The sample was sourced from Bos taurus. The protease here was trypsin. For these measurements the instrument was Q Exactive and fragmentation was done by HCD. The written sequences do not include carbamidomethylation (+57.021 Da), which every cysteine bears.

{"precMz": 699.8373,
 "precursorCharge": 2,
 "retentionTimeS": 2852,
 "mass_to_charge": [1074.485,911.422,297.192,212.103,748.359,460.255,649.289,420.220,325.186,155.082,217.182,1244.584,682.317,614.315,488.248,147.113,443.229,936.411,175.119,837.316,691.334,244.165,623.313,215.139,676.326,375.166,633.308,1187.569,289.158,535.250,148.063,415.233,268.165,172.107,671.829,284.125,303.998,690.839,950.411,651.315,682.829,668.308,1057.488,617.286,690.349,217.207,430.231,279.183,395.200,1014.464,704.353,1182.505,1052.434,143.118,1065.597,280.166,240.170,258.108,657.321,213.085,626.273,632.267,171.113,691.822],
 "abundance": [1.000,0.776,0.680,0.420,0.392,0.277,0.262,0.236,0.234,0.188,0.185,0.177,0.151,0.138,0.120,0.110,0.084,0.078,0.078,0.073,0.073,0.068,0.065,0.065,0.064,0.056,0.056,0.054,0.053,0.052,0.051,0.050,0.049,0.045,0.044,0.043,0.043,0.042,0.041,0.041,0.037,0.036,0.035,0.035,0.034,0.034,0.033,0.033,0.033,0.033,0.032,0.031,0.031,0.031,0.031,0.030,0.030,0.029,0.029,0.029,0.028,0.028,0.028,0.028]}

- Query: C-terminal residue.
  That is arginine (R).

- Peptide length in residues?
  The peptide is 13 residues long.

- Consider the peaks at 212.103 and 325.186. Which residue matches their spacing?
  The gap amounts to 113.083; the matching residue is leucine or isoleucine (L/I) at residue mass 113.084.

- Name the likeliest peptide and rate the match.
  GPGLYYVNDSGTR
Probability correct: 0.99
Close rivals: none

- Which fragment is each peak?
  175.119: y1 +R, 420.220: y4 +SGT, 535.250: y5 +D, 649.289: y6 +N, 748.359: y7 +V, 911.422: y8 +Y, 1074.485: y9 +Y, 1187.569: y10 +L, 1244.584: y11 +G, 155.082: b2 +GP, 212.103: b3 +G, 325.186: b4 +L, 488.248: b5 +Y, 651.315: b6 +Y, 632.267: y6-NH3, 633.308: b6-H2O, 297.192: a4, 460.255: a5, 143.118: internal GL-CO, 171.113: internal GL, 268.165: internal PGL